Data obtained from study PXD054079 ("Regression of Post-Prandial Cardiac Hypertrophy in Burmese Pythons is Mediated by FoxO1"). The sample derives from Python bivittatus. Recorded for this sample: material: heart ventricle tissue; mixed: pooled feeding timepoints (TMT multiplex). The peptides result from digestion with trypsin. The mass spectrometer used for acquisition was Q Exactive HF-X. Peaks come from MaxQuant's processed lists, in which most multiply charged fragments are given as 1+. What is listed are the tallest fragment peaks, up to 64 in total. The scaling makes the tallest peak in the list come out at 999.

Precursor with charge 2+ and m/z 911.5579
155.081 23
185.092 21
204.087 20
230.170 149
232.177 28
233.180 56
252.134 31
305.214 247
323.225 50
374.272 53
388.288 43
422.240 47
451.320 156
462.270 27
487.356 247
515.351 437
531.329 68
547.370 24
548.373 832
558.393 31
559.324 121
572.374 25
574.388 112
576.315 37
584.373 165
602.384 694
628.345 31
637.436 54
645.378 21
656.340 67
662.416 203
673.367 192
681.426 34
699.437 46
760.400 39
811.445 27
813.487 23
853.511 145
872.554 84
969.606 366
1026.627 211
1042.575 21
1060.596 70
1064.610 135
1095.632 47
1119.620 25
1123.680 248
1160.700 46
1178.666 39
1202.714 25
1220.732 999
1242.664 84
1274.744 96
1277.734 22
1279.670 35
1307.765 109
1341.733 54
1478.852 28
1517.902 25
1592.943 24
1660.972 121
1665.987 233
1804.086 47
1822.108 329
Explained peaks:
m/z 451.320: y1
m/z 548.373: y2
m/z 662.416: y3
m/z 872.554: y5
m/z 969.606: y6
m/z 1026.627: y7
m/z 1123.680: y8
m/z 1220.732: y9
m/z 1307.765: y10
m/z 515.351: b2
m/z 602.384: b3
m/z 699.437: b4
m/z 853.511: b6
m/z 1160.700: b9
m/z 1274.744: b10
m/z 584.373: b3-H2O
m/z 681.426: b4-H2O
m/z 374.272: a1
m/z 487.356: a2
m/z 574.388: a3
m/z 1822.108: parent
m/z 155.081: internal-PG
m/z 185.092: internal-SP
m/z 252.134: internal-PPG
m/z 422.240: internal-PPIN
m/z 462.270: internal-PGPPI
m/z 559.324: internal-PPGPPI
m/z 576.315: internal-PGPPIN
m/z 305.214: whole tag
Ranking:
- (tmtpro)-PISPPGPPINPK(tmtpro) (0.99)
Elemental formula: C73[13C]14H142N16[15N]4O21
Theoretical neutral mass: 1821.1010 Da
Mass error: +0.2 ppm
Intensity explained: 76%
Bonds covered: 9 of 11
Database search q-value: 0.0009
Order taken from the database: P1-I2, P8-I9